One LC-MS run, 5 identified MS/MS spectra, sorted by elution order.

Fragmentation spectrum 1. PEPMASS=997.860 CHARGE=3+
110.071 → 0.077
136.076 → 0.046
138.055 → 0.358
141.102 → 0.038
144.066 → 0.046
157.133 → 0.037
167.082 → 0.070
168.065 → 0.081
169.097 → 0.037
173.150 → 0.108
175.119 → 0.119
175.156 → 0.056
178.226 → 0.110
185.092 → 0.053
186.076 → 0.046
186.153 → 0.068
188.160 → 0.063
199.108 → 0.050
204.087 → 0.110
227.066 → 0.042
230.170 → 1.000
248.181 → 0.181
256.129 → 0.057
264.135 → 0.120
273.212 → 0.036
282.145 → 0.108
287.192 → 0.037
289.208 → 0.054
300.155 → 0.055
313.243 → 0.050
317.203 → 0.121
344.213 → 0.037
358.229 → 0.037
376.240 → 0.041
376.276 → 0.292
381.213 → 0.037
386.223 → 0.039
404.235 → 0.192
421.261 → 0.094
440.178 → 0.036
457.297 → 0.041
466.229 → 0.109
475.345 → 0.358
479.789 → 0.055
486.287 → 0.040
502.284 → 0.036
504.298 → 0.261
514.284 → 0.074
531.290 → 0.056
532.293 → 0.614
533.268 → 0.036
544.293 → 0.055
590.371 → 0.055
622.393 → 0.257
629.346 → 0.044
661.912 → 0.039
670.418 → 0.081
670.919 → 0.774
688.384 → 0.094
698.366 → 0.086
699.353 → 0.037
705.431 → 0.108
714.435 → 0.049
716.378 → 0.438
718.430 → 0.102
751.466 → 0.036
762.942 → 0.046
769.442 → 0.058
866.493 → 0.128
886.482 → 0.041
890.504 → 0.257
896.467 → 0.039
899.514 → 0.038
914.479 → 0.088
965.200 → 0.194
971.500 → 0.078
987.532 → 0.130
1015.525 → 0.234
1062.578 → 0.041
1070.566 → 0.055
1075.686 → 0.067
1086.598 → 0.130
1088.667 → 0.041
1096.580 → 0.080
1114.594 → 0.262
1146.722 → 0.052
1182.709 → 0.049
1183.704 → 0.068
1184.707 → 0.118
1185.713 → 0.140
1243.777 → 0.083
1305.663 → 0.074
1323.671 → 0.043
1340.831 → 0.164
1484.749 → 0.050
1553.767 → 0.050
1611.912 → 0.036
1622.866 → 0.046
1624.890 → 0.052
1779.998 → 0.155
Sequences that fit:
#1 (+229.16)-SSQPSPTTVPASDS(+79.97)PPAK(+229.16)QDVK(+229.16): confident
Cleavages seen: 18 of 21
Observed mass: 2990.558 Da
Order not shown by the fragments: P6-T7, P10-S12
Labelled peaks: 141.102 -> int. PA-CO | 167.082 -> int. PS-H2O | 169.097 -> int. PA | 185.092 -> int. PS | 199.108 -> int. PT | 230.170 -> tag ion | 256.129 -> int. PAS | 264.135 -> int. PSP-H2O | 282.145 -> int. PSP | 289.208 -> a1 | 300.155 -> int. PTT | 317.203 -> b1 | 376.240 -> a2 | 376.276 -> y1 | 386.223 -> b2-H2O | 404.235 -> b2 | 475.345 -> y2 | 504.298 -> a3 | 514.284 -> b3-H2O | 532.293 -> b3 | 590.371 -> y3 | 622.393 -> y7^2 | 629.346 -> b4 | 661.912 -> y8-H2O^2 | 670.919 -> y8^2 | 688.384 -> a5 | 698.366 -> b5-H2O | 699.353 -> b5-NH3 | 705.431 -> y9-H3PO4^2 | 716.378 -> b5 | 718.430 -> y4 | 751.466 -> int. PPAK(+229.16)Q | 762.942 -> y10-H3PO4^2 | 769.442 -> int. PAK(+229.16)QD | 866.493 -> int. PPAK(+229.16)QD | 886.482 -> a7 | 890.504 -> y13-H3PO4^2 | 896.467 -> b7-H2O | 914.479 -> b7 | 965.200 -> prec-H3PO4^3 | 987.532 -> a8 | 1015.525 -> b8 | 1075.686 -> y5 | 1086.598 -> a9 | 1096.580 -> b9-H2O | 1114.594 -> b9 | 1146.722 -> y6 | 1243.777 -> y7 | 1340.831 -> y8 | 1484.749 -> b13 | 1553.767 -> b14-H3PO4 | 1611.912 -> y11-H3PO4 | 1622.866 -> y10 | 1779.998 -> y13-H3PO4

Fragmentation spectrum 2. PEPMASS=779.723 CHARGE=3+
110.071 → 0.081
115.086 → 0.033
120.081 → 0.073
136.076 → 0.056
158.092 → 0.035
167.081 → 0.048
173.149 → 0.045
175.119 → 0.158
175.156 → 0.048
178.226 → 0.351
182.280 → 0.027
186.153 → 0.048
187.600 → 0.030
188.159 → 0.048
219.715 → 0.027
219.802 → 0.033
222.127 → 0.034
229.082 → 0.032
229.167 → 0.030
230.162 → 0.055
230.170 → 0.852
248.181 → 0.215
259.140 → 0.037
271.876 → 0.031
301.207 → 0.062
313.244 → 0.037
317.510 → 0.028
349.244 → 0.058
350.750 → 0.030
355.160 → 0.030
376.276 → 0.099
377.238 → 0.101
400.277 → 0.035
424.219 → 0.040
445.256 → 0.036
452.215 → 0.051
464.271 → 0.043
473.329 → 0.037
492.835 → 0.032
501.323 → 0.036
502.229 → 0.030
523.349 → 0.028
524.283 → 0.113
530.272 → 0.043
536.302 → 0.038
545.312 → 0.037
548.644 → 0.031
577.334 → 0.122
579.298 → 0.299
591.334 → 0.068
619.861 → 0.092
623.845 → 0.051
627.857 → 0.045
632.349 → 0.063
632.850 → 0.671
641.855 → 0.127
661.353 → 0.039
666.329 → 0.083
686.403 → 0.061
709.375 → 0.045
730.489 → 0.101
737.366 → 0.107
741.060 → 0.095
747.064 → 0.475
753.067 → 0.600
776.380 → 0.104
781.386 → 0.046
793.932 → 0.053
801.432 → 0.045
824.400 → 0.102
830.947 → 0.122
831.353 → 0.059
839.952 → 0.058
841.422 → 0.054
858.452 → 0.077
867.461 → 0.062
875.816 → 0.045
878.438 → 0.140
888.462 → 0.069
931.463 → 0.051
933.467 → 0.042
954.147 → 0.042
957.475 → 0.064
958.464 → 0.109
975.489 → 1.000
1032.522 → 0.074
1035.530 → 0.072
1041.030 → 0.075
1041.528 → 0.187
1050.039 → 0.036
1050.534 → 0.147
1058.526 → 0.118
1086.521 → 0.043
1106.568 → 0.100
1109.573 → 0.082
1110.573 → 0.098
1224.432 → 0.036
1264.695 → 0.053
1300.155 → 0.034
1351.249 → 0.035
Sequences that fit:
#1 (+229.16)-FSDSASK(+229.16)T(+79.97)PPQEFTTR: confident
Cleavages seen: 12 of 15
Observed mass: 2336.147 Da
Order not shown by the fragments: Q11-E12, F13-T15
Labelled peaks: 120.081 -> imm. F | 158.092 -> y1-NH3 | 175.119 -> y1 | 230.170 -> tag ion | 259.140 -> y2-NH3 | 349.244 -> a1 | 355.160 -> int. PQE | 377.238 -> b1 | 452.215 -> int. PPQE | 464.271 -> b2 | 502.229 -> int. PQEF | 524.283 -> y4 | 579.298 -> b3 | 591.334 -> b7^2 | 632.850 -> b8-H3PO4^2 | 666.329 -> b4 | 709.375 -> a5 | 737.366 -> b5 | 747.064 -> prec-H3PO4^3 | 781.386 -> y6 | 793.932 -> b11-H3PO4^2 | 824.400 -> b6 | 830.947 -> y13-H3PO4^2 | 858.452 -> b12-H3PO4^2 | 878.438 -> y7 | 888.462 -> y14-H3PO4^2 | 957.475 -> y8-H2O | 958.464 -> y8-NH3 | 975.489 -> y8 | 1058.526 -> y9-H3PO4 | 1264.695 -> b8-H3PO4

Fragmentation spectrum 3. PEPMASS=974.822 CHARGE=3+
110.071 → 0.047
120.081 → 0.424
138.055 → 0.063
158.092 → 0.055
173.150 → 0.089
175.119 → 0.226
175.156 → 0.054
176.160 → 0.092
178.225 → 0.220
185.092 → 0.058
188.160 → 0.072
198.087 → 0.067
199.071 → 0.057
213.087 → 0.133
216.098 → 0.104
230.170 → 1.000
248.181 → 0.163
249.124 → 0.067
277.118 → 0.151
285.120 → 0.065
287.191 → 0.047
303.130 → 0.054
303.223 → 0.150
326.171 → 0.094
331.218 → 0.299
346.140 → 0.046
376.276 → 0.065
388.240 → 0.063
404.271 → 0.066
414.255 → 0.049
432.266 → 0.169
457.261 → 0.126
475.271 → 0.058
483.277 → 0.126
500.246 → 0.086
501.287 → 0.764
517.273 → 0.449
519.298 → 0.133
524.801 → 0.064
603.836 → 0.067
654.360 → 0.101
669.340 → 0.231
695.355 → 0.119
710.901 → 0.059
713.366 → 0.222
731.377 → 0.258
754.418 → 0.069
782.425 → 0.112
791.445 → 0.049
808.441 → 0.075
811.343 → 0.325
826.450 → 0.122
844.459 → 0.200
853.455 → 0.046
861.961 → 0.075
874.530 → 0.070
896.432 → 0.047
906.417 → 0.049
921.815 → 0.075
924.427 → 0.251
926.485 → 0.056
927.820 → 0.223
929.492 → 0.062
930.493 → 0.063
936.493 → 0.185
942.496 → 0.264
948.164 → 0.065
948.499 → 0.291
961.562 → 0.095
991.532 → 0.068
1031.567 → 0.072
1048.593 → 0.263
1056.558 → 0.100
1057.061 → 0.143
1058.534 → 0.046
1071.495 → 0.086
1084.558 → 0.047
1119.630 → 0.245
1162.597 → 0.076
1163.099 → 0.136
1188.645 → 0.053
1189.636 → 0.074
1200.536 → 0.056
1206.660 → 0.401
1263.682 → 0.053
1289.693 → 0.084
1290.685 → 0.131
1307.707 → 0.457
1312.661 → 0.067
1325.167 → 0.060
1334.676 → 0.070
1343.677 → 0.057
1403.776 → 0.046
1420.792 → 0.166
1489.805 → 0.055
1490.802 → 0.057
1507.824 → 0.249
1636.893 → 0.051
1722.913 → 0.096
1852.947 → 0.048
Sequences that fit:
#1 (+229.16)-TTS(+79.97)PDLFESQSLTSASSK(+229.16)PSSAR: confident
Cleavages seen: 17 of 22
Observed mass: 2921.444 Da
Order not shown by the fragments: P4-D5, S9-Q10, P19-A22
Labelled peaks: 120.081 -> imm. F | 158.092 -> y1-NH3 | 175.119 -> y1 | 185.092 -> int. PS | 198.087 -> int. SQ-H2O | 213.087 -> int. PD | 216.098 -> int. SQ | 230.170 -> tag ion | 249.124 -> int. FE-CO | 277.118 -> int. FE | 285.120 -> int. SQS-H2O | 303.130 -> int. SQS | 303.223 -> a1 | 326.171 -> int. PDL | 331.218 -> b1 | 404.271 -> a2 | 414.255 -> b2-H2O | 432.266 -> b2 | 500.246 -> y5-NH3 | 501.287 -> b3-H3PO4 | 517.273 -> y5 | 524.801 -> y8^2 | 603.836 -> y10^2 | 654.360 -> y11^2 | 710.901 -> y12^2 | 713.366 -> b5-H3PO4 | 754.418 -> y13^2 | 811.343 -> b5 | 826.450 -> b6-H3PO4 | 853.455 -> y15-NH3^2 | 861.961 -> y15^2 | 874.530 -> y6 | 896.432 -> a6 | 906.417 -> b6-H2O | 924.427 -> b6 | 926.485 -> y16^2 | 961.562 -> y7 | 1031.567 -> y8-NH3 | 1048.593 -> y8 | 1056.558 -> y18^2 | 1057.061 -> y18^2 13C | 1071.495 -> b7 | 1119.630 -> y9 | 1162.597 -> y20^2 | 1163.099 -> y20^2 13C | 1188.645 -> y10-H2O | 1189.636 -> y10-NH3 | 1200.536 -> b8 | 1206.660 -> y10 | 1289.693 -> y11-H2O | 1290.685 -> y11-NH3 | 1307.707 -> y11 | 1403.776 -> y12-NH3 | 1420.792 -> y12 | 1489.805 -> y13-H2O | 1490.802 -> y13-NH3 | 1507.824 -> y13 | 1722.913 -> y15

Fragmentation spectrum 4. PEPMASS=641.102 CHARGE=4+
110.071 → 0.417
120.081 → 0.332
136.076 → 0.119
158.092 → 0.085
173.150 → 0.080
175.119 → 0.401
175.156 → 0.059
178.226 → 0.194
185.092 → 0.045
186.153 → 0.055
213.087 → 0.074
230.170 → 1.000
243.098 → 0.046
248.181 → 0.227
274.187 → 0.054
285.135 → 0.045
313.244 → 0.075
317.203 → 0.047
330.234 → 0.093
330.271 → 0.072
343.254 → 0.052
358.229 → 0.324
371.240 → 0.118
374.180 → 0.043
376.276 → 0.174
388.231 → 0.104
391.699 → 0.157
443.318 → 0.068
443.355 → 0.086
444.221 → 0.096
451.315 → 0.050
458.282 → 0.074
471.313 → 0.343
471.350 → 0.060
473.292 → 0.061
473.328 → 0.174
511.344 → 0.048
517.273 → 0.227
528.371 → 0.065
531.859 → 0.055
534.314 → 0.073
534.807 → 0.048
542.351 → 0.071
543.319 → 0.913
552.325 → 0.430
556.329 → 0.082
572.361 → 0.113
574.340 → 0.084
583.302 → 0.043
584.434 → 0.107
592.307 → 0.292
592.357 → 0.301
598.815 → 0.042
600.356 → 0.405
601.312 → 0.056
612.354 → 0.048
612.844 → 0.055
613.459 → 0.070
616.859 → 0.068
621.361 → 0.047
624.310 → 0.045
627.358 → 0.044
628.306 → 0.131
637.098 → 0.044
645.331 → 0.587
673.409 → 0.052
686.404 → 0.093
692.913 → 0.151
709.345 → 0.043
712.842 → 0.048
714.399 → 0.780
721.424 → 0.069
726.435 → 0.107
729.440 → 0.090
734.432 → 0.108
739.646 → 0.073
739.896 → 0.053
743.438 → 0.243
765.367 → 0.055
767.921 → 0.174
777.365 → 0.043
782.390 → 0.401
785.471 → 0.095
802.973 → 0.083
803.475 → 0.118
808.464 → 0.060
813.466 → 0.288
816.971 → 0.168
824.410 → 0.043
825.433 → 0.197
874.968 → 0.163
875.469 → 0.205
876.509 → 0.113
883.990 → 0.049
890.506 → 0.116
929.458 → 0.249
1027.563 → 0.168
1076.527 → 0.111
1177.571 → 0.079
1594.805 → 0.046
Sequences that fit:
#1 (+229.16)-QIENVVDK(+229.16)TFFHQENVR: confident
Cleavages seen: 16 of 16
Observed mass: 2560.379 Da
Order not shown by the fragments: none
Labelled peaks: 110.071 -> imm. H | 120.081 -> imm. F | 158.092 -> y1-NH3 | 175.119 -> y1 | 230.170 -> tag ion | 274.187 -> y2 | 285.135 -> int. FH | 330.234 -> a1 | 358.229 -> b1 | 388.231 -> y3 | 391.699 -> y6^2 | 443.318 -> a2 | 471.313 -> b2 | 473.292 -> int. DK(+229.16) | 517.273 -> y4 | 556.329 -> int. DK(+229.16)T-H2O | 572.361 -> a3 | 574.340 -> int. DK(+229.16)T | 600.356 -> b3 | 628.306 -> y5-NH3 | 645.331 -> y5 | 673.409 -> int. VDK(+229.16)T | 686.404 -> a4 | 692.913 -> b8^2 | 714.399 -> b4 | 734.432 -> b9-H2O^2 | 743.438 -> b9^2 | 765.367 -> y6-NH3 | 767.921 -> y10^2 | 782.390 -> y6 | 785.471 -> a5 | 808.464 -> b10-NH3^2 | 813.466 -> b5 | 816.971 -> b10^2 | 825.433 -> y11^2 | 874.968 -> y12^2 | 875.469 -> y12^2 13C | 890.506 -> b11^2 | 929.458 -> y7 | 1027.563 -> b7 | 1076.527 -> y8 | 1177.571 -> y9

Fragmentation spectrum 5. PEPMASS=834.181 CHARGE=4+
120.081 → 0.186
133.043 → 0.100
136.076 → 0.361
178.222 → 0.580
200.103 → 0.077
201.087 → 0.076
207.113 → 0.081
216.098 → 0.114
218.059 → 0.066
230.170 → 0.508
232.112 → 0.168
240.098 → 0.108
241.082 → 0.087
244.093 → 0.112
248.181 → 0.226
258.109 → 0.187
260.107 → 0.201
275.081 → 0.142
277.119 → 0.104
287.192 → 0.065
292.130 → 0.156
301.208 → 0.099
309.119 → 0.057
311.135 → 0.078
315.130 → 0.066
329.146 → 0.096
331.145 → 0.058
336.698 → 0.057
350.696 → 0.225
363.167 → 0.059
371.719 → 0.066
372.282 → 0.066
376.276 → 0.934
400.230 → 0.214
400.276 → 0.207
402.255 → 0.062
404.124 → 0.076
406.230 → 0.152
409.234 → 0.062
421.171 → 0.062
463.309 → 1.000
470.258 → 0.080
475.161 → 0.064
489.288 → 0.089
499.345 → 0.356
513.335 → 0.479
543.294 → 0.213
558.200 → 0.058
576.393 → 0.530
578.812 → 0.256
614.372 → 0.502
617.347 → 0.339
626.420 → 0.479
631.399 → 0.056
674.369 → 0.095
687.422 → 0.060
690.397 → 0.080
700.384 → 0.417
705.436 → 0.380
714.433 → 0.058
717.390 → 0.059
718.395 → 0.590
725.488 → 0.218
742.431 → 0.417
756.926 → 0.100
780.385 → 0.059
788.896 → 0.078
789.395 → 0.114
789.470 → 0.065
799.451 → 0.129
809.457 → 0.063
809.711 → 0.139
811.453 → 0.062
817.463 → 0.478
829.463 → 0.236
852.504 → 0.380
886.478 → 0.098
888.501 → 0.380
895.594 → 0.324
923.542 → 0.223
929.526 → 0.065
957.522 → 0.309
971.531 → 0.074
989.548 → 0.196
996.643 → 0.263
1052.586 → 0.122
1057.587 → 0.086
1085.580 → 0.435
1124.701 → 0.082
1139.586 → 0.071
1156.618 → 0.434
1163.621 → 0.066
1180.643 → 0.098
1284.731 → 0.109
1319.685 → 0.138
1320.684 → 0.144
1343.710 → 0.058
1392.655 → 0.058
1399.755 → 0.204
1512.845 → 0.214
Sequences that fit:
#1 (+229.16)-ATSQTVATC(+57.02)GGEAVC(+57.02)VIDC(+57.02)QTGLVLHK(+229.16): confident
Cleavages seen: 20 of 26
Observed mass: 3332.695 Da
Order not shown by the fragments: C9-E12, A13-V14, C15-V16, G22-L23
Labelled peaks: 133.043 -> imm. C(cam) | 230.170 -> tag ion | 240.098 -> int. GEA-H2O | 244.093 -> int. GGE | 258.109 -> int. GEA | 275.081 -> int. C(+57.02)GG | 301.208 -> b1 | 315.130 -> int. GGEA | 331.145 -> int. AVC(+57.02) | 376.276 -> y1 | 402.255 -> b2 | 404.124 -> int. DC(+57.02)Q | 489.288 -> b3 | 513.335 -> y2 | 617.347 -> b4 | 626.420 -> y3 | 690.397 -> a5 | 700.384 -> y10^2 | 718.395 -> b5 | 725.488 -> y4 | 756.926 -> y11^2 | 789.470 -> a6 | 799.451 -> b6-H2O | 817.463 -> b6 | 886.478 -> y13^2 | 888.501 -> b7 | 895.594 -> y6 | 971.531 -> y15^2 | 989.548 -> b8 | 996.643 -> y7 | 1124.701 -> y8 | 1284.731 -> y9 | 1392.655 -> b12 | 1399.755 -> y10 | 1512.845 -> y11
Looks chimeric with: (+229.16)-GIVDQSQQAYQEAFEISK(+229.16) (3+, m/z 833.78): 400.276 -> b2 | 463.309 -> y2 | 499.345 -> b3 | 576.393 -> y3 | 614.372 -> b4 | 705.436 -> y4 | 742.431 -> b5 | 829.463 -> b6 | 852.504 -> y5 | 923.542 -> y6 | 957.522 -> b7 | 1052.586 -> y7 | 1085.580 -> b8 | 1156.618 -> b9 | 1180.643 -> y8 | 1319.685 -> b10 | 1343.710 -> y9

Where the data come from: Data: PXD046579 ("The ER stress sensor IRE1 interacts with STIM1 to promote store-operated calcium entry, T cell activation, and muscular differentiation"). Species of origin: Mus musculus. Phosphoproteomic comparison of IRE1 knockout mouse embryonic fibroblasts with knockout cells re-expressing HA-tagged IRE1, grown in 25 mM glucose medium. Biological replicates of both genotypes were TMT-labelled, pooled and analysed in a single multiplexed run after phosphopeptide enrichment. Sample details: strain: mouse embryonic fibroblasts; material: cells; medium: 25 mM glucose medium; extract: Fe-NTA phosphopeptide enrichment; mixed genotypes: IRE1 knockout and IRE1 knockout with IRE1-HA re-expression. Cleaved with trypsin. MS instrument: Orbitrap Fusion Lumos | fragmentation: HCD.